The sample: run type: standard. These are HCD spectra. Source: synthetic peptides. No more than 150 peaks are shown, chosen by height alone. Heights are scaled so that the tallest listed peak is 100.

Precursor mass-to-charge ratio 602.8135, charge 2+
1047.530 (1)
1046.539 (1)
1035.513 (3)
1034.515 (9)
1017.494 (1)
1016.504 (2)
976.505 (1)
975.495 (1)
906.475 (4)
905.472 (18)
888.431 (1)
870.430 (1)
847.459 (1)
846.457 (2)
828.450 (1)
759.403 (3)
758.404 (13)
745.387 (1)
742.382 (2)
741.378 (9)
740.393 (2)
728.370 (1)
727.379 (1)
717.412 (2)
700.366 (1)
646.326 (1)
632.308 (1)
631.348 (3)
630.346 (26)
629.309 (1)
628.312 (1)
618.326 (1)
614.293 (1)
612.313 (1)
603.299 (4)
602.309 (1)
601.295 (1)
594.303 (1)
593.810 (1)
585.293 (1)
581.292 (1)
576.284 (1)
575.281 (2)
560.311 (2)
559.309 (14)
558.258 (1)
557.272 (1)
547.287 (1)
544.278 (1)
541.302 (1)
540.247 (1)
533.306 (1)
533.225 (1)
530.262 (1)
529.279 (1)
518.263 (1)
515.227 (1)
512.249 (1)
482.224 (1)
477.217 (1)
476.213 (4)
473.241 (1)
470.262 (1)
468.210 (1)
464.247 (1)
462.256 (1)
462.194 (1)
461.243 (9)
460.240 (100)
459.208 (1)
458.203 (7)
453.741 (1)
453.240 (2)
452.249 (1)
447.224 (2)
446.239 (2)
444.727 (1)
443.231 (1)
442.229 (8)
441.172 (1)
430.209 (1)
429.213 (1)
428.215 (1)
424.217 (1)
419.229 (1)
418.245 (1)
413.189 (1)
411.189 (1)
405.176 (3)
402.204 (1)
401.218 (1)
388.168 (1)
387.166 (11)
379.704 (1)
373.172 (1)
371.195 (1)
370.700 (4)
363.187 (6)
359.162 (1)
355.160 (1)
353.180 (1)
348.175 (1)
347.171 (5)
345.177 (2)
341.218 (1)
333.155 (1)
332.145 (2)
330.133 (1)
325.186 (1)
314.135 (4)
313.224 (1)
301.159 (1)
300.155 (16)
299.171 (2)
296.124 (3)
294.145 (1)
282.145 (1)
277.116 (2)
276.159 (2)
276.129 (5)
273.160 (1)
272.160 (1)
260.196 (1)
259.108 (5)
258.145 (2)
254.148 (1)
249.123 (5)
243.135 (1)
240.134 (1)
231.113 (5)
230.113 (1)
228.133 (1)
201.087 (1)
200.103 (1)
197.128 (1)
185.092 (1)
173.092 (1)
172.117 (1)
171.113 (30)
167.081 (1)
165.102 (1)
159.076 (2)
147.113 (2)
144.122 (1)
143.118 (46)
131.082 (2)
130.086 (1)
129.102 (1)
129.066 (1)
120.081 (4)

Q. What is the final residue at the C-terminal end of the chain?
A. Residue: lysine (K).

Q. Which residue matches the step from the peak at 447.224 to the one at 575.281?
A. The peaks are 128.057 apart, matching glutamine (Q) with residue mass 128.059.

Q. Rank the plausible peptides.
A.
1) GIEFQAVPSEK: 99%

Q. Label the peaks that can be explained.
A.
147.113: y1
276.159: y2
363.187: y3
460.240: y4
559.309: y5
630.346: y6
758.404: y7
379.704: y7++
905.472: y8
453.240: y8++
1034.515: y9
171.113: b2
300.155: b3
447.224: b4
575.281: b5
646.326: b6
745.387: b7
129.102: y1-H2O
130.086: y1-NH3
258.145: y2-H2O
345.177: y3-H2O
442.229: y4-H2O
541.302: y5-H2O
740.393: y7-H2O
741.378: y7-NH3
370.700: y7-H2O++
371.195: y7-NH3++
444.727: y8-NH3++
1016.504: y9-H2O
1017.494: y9-NH3
282.145: b3-H2O
429.213: b4-H2O
557.272: b5-H2O
558.258: b5-NH3
628.312: b6-H2O
727.379: b7-H2O
143.118: a2
272.160: a3
419.229: a4
547.287: a5
618.326: a6
593.810: prec-H2O++
594.303: prec-NH3++
167.081: internal-PS-H2O
185.092: internal-PS
197.128: internal-VP
200.103: internal-QA
243.135: internal-IE
249.123: internal-EF-CO
259.108: internal-EF-H2O
277.116: internal-EF
296.124: internal-PSE-H2O
299.171: internal-QAV
314.135: internal-PSE
347.171: internal-FQA
387.166: internal-EFQ-H2O
405.176: internal-EFQ
446.239: internal-FQAV
476.213: internal-EFQA
518.263: internal-IEFQ
120.081: imm F
144.122: a2 isotope
172.117: b2 isotope
301.159: b3 isotope
348.175: internal-FQA isotope
388.168: internal-EFQ-H2O isotope
443.231: y4-H2O isotope
453.741: y8++ isotope
461.243: y4 isotope
477.217: internal-EFQA isotope
560.311: y5 isotope
576.284: b5 isotope
631.348: y6 isotope
742.382: y7-NH3 isotope
759.403: y7 isotope
906.475: y8 isotope
1035.513: y9 isotope